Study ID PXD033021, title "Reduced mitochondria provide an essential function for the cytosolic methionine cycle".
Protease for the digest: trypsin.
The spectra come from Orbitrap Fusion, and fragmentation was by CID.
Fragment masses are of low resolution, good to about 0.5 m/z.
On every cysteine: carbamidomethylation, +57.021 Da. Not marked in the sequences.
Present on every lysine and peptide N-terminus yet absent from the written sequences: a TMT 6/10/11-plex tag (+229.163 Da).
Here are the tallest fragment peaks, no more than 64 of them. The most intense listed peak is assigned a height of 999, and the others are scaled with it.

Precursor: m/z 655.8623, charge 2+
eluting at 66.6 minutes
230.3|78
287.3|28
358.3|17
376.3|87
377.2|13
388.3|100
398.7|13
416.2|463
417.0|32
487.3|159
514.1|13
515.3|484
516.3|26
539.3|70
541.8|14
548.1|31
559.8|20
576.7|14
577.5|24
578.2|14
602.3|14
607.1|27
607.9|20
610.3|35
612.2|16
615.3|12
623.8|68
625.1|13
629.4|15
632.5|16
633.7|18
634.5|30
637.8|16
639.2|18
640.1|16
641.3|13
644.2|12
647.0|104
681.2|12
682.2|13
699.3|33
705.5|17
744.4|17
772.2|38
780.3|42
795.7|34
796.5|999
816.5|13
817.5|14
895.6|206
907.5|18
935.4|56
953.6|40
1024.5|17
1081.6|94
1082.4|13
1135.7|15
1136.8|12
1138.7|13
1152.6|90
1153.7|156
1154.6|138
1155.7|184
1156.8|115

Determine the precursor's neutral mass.
By the relation M = (m/z − 1.00728) × 2, M is 1309.710 Da.

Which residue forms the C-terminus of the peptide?
K, that is, lysine.

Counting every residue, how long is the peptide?
Its length is 7 residues.

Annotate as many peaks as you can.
{"376.3": "y1 +K", "539.3": "y2 +Y", "699.3": "y3 +C", "796.5": "y4 +P", "895.6": "y5 +V", "287.3": "b1 +G", "416.2": "b2 +E", "515.3": "b3 +V", "772.2": "b5 +PC", "935.4": "b6 +Y", "388.3": "a2", "487.3": "a3", "647.0": "p-H2O++", "377.2": "y1 isotope", "516.3": "b3 isotope"}

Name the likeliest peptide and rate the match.
GEVPCYK
ID confidence: very strong

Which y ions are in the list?
y1, y2, y3, y4 and y5.

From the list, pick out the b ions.
b1, b2, b3, b5 and b6.

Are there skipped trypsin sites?
There are none.